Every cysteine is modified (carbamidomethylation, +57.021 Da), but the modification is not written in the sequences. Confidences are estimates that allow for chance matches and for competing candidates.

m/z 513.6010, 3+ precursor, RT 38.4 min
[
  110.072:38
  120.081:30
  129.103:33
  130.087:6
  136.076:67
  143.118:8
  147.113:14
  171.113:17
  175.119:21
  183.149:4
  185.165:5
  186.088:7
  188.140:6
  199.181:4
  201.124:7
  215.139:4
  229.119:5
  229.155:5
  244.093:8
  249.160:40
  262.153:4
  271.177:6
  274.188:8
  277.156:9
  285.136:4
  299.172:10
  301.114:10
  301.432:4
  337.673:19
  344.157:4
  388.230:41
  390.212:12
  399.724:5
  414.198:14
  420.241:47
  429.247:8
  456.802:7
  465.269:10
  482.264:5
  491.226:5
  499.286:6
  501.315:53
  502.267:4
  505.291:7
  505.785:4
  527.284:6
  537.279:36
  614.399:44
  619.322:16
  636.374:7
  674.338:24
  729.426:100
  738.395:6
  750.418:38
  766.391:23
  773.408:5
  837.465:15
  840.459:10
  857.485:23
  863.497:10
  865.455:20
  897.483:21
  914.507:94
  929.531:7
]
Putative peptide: IRDYAFVHFSQR (confident)
Modified residues: none; Chemical formula: C71H103N21O18; Monoisotopic mass: 1537.7790 Da; Explained intensity: 29%; Bond coverage: 6 of 11; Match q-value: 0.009; Organism: Danio rerio; Residues whose order the peaks leave open: I1-A5, S10-Q11
Ion assignments: {"immonium Y": 136.076, "immonium H": 110.072, "y4": 537.279, "immonium F": 120.081, "y5": 674.338, "b6": 766.391, "y1": 175.119, "b7": 865.455, "y5 2+": 337.673, "b5": 619.322, "a7": 837.465, "y3": 390.212, "a6": 738.395, "y6": 773.408}
Probable co-eluting peptide: LGQDLINVR, charge 2, m/z 514.30; its peaks: b2 171.113, y2 274.188, b3 299.172, y3 388.230, b4 414.198, y4 501.315, b5 527.284, y5 614.399, y6 729.426, y7 857.485, y8 914.507

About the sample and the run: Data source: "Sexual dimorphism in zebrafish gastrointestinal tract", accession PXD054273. Source species: Danio rerio. Sample conditions: material: gastrointestinal tract. Enzymatic digestion was performed using trypsin. Instrument = Q Exactive HF; fragmentation = HCD.